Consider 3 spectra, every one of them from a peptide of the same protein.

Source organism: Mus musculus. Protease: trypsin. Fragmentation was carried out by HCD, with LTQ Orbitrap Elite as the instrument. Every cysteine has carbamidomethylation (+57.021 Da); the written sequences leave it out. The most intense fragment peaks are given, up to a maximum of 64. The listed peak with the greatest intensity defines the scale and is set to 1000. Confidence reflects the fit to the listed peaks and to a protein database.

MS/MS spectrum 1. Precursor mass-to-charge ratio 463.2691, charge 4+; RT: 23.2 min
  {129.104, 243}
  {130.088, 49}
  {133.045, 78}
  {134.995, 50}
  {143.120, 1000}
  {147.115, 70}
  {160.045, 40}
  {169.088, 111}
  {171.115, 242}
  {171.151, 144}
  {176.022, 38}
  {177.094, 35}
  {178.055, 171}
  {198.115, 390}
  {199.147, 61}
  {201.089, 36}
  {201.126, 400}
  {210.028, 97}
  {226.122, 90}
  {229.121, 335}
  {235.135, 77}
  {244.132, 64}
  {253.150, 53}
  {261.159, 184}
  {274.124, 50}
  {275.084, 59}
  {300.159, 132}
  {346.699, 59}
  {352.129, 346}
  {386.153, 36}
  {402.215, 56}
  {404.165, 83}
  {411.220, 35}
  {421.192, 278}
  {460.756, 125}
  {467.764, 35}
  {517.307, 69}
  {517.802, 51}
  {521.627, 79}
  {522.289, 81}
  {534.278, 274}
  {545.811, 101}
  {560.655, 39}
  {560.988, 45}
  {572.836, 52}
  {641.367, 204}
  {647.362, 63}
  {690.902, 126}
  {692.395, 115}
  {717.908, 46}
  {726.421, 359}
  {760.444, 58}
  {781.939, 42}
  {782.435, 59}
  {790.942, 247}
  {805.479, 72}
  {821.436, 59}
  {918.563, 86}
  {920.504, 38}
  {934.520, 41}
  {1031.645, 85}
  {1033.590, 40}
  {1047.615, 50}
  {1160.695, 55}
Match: AVVEAVHRLDLILCNK - 90%
Annotated peaks:
ion	m/z
a2+	143.120
internal VE-CO	201.126
y12++	726.421
internal VE	229.121
y3+	421.192
y4+	534.278
y13++	790.942
y1-H2O+	129.104
b2+	171.115
y10++	641.367
y2+	261.159
internal VV-CO	171.151
internal VEA	300.159
y11++	690.902
b10++	545.811
y3-NH3+	404.165
internal HRLD	522.289
immonium C(cam)	133.045
y1+	147.115
y2-NH3+	244.132
y5+	647.362
internal VV	199.147
y13-NH3++	782.435
internal CN	275.084
y6+	760.444
y9++	572.836
internal LC	274.124
y1-NH3+	130.088
y12-NH3++	717.908
y14+++ 13C	560.988
y13-H2O++	781.939
y14+++	560.655
internal EA	201.089

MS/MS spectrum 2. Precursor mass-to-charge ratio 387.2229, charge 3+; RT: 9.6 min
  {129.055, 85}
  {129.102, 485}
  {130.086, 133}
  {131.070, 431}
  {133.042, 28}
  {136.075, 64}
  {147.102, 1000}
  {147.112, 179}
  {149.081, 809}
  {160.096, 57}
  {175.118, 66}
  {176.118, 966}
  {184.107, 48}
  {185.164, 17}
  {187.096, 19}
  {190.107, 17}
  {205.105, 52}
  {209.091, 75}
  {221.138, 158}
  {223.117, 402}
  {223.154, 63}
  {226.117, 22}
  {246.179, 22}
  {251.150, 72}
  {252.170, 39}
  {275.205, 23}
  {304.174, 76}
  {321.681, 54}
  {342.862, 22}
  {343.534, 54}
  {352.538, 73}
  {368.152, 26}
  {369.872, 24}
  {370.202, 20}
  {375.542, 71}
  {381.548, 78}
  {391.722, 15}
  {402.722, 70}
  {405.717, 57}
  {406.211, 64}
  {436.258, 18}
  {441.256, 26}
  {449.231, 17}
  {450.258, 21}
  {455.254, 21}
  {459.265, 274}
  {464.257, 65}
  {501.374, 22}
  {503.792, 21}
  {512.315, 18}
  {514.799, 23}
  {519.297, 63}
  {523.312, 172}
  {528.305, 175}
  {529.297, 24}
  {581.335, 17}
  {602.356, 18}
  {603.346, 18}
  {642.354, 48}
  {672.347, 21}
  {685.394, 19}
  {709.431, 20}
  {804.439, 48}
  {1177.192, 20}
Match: NKLRELCVK - 99%
Annotated peaks:
ion	m/z
y1-H2O+	129.102
y7++	459.265
y1+	147.112
y8++	523.312
y1-NH3+	130.086
prec-NH3+++	381.548
y6++	402.722
y3+	406.211
y4+	519.297
y6+	804.439
immonium C(cam)	133.042
y8-NH3++	514.799
y2+	246.179
b2-NH3+	226.117
y7-H2O++	450.258
b7-NH3++	449.231

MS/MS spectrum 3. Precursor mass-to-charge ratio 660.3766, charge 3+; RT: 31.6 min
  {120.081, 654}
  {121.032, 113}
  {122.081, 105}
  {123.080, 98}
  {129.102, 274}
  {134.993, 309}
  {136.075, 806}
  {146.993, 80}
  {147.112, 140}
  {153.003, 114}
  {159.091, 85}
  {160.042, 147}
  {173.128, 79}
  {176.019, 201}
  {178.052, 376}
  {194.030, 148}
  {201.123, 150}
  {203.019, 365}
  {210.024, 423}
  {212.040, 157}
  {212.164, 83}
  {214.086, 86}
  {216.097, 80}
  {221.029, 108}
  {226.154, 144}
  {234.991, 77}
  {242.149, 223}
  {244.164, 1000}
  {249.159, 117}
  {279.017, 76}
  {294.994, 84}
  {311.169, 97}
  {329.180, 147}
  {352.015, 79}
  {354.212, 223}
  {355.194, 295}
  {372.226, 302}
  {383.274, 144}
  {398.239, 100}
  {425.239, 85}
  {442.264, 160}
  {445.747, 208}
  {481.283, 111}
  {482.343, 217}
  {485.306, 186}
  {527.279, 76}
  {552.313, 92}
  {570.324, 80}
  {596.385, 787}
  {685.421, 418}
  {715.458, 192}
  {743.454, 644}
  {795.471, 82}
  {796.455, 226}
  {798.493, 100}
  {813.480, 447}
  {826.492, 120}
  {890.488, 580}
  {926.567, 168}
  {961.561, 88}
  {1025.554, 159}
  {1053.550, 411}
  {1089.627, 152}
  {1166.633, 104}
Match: RLLVNFM(+15.99)YLQSLLQPK - 99%
Annotated peaks:
ion	m/z
y2+	244.164
immonium Y	136.075
b5+	596.385
immonium F	120.081
b6+	743.454
b7+	890.488
y7+	813.480
y6+	685.421
b8+	1053.550
y3+	372.226
y3-NH3+	355.194
y1-H2O+	129.102
y7-NH3+	796.455
y3-H2O+	354.212
internal LQ	242.149
b4+	482.343
b7++	445.747
a6+	715.458
y4+	485.306
y8+	926.567
internal LQSL	442.264
a8+	1025.554
y9+	1089.627
internal SL	201.123
internal LQS	329.180
b3+	383.274
y2-H2O+	226.154
y1+	147.112
b7-CH4SO+	826.492
b9+	1166.633
y7-H2O++	398.239
internal LQS-H2O	311.169
y7-H2O+	795.471
internal QS	216.097
internal SL-CO	173.128
b8++	527.279

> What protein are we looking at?
Nonsense-mediated mRNA decay factor SMG5 (Smg5, Q6ZPY2).

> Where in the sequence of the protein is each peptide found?
AVVEAVHRLDLILCNK (26-41), NKLRELCVK (57-65), RLLVNFMYLQSLLQPK (286-301).

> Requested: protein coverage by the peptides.
41 of 1017 residues covered (4%).